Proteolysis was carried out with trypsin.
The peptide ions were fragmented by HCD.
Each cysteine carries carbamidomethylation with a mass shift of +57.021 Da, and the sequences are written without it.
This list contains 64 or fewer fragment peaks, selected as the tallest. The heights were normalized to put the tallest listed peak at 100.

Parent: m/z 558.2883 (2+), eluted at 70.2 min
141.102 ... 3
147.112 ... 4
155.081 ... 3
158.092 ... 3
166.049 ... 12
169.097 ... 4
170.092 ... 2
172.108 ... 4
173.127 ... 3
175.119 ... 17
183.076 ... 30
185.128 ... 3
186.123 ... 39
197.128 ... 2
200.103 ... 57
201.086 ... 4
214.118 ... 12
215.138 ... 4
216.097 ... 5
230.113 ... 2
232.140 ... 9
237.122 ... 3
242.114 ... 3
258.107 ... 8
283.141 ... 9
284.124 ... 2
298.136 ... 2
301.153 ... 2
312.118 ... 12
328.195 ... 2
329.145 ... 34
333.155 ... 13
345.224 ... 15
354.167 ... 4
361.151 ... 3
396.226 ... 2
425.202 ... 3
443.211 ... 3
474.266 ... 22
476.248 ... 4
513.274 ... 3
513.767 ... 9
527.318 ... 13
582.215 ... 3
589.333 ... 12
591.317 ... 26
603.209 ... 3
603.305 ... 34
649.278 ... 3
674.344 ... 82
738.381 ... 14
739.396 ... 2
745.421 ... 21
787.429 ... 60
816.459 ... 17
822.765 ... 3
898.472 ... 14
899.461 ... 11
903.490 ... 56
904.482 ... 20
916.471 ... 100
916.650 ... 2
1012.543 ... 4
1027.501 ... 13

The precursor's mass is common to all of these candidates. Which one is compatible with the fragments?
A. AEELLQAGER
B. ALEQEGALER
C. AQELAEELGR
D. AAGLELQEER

C fits best.

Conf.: near certain
Peak identities: {"158.092": "y1-NH3", "172.108": "a2", "175.119": "y1", "183.076": "b2-NH3", "185.128": "int LA", "200.103": "b2", "201.086": "int AE", "230.113": "int QE-CO", "232.140": "y2", "258.107": "int QE", "301.153": "a3", "312.118": "b3-NH3", "328.195": "y3-NH3", "329.145": "b3", "345.224": "y3", "425.202": "b4-NH3", "443.211": "int ELAE", "474.266": "y4", "513.767": "y9-H2O^2", "603.305": "y5", "674.344": "y6", "787.429": "y7", "916.471": "y8", "1027.501": "y9-NH3"}